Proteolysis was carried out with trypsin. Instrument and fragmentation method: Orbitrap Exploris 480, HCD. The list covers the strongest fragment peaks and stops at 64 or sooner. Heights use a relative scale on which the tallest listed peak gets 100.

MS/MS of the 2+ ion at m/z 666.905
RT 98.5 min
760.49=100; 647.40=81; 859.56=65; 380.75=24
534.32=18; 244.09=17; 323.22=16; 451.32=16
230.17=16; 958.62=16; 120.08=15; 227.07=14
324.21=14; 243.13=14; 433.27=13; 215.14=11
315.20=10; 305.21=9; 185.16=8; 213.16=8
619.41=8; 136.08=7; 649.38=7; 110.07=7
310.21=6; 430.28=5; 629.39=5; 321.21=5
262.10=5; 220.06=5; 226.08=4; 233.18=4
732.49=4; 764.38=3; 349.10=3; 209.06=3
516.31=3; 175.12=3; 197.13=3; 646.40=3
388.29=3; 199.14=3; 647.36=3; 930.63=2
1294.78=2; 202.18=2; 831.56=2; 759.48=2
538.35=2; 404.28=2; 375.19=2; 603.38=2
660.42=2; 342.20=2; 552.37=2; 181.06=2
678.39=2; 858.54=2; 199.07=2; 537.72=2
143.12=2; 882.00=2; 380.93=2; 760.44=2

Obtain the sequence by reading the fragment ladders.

Precursor neutral mass is 1331.795 Da (m/z 666.905, charge state 2+).

We read the b series from the N-terminus, starting from a proton (1.007):
b1 433.27: +432.26 = Q with the terminal +304.21
b2 534.32: +101.05 = T
b3 647.40: +113.08 = L/I
b4 760.49: +113.09 = L/I
b5 859.56: +99.07 = V
b6 958.62: +99.06 = V
What remains between the final b ion and the whole peptide (MH+, less water)? 356.17 = an unread stretch

Result: [TMTpro]-QTLLVV{356.17}, incomplete where a mass is shown. Mass does not tell L from I, so L stands for either.

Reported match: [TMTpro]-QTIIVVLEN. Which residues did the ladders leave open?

LEN weighs 356.170, for the gap of 356.17.
Calculated mass 1331.799 Da; observed 1331.795 Da.

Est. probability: 0.99
Peak annotations: 185.16 = internal IV-CO, 197.13 = internal TI-H2O, 199.14 = internal VV, 213.16 = internal IV, 215.14 = internal TI, 243.13 = internal LE, 244.09 = y(2)-H2O, 262.10 = y(2), 305.21 = tag ion, 342.20 = internal VLE, 375.19 = y(3), 433.27 = b(1), 516.31 = b(2)-H2O, 534.32 = b(2), 619.41 = a(3), 629.39 = b(3)-H2O, 647.40 = b(3), 732.49 = a(4), 760.49 = b(4), 831.56 = a(5), 859.56 = b(5), 930.63 = a(6), 958.62 = b(6)